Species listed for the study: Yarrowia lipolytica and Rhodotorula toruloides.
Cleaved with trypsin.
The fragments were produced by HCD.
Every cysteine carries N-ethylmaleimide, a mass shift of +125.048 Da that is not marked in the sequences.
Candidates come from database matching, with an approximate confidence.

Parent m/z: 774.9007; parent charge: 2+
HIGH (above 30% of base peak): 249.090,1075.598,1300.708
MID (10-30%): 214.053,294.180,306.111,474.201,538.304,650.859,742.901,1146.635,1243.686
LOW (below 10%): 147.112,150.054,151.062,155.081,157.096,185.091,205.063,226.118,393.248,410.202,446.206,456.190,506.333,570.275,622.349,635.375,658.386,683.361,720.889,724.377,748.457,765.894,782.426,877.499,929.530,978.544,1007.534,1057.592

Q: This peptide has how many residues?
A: 14 residues long.

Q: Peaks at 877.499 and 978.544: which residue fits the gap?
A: The gap amounts to 101.045; the matching residue is threonine (T) at residue mass 101.048.

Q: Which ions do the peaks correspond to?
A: y1 +K = 147.11 | y2 +F = 294.18 | y3 +V = 393.25 | y4 +L = 506.33 | y5 +E = 635.38 | y6 +I = 748.46 | y7 +E = 877.50 | y8 +T = 978.54 | y9 +P = 1075.60 | y9²⁺ = 538.30 | y10 +A = 1146.64 | y11 +P = 1243.69 | y11²⁺ = 622.35 | y12 +G = 1300.71 | y12²⁺ = 650.86 | y13²⁺ +M(ox) = 724.38 | b2 +TM(ox) = 249.09 | b3 +G = 306.11 | b5 +PA = 474.20 | y9-H2O = 1057.59 | b2-CH4SO = 185.09 | b5-CH4SO = 410.20 | b5-H2O = 456.19 | a5 = 446.21 | precursor-CH4SO²⁺ = 742.90 | precursor-H2O²⁺ = 765.89 | int GP = 155.08 | int M(ox)G = 205.06 | int GPA = 226.12 | int PTEIE = 570.28 | int PTEIEL = 683.36

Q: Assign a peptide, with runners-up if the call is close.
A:
  TM(ox)GPAPTEIELVFK | 99%

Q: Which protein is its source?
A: BY PROTMAP: gi|472587901|gb|EMS25397.1| 37S ribosomal protein [Rhodosporidium toruloides NP11] gi|647401595|emb|CDR47950.1| RHTO0S15e04082g1_1 [Rhodosporidium toruloides] (FGENESH: predicted gene_7.370, A0A0K3CEH6, Rhodotorula toruloides), residues 197 to 210 (not unique: other genes encoding it, 3).

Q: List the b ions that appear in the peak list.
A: b2, b3 and b5.

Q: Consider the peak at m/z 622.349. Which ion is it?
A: Peak m/z 622.349 -> y11²⁺: the last 11 residues (PAPTEIELVFK), charge 2+.

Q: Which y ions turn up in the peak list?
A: y1, y2, y3, y4, y5, y6, y7, y8, y9, y10, y11, y12 and y13.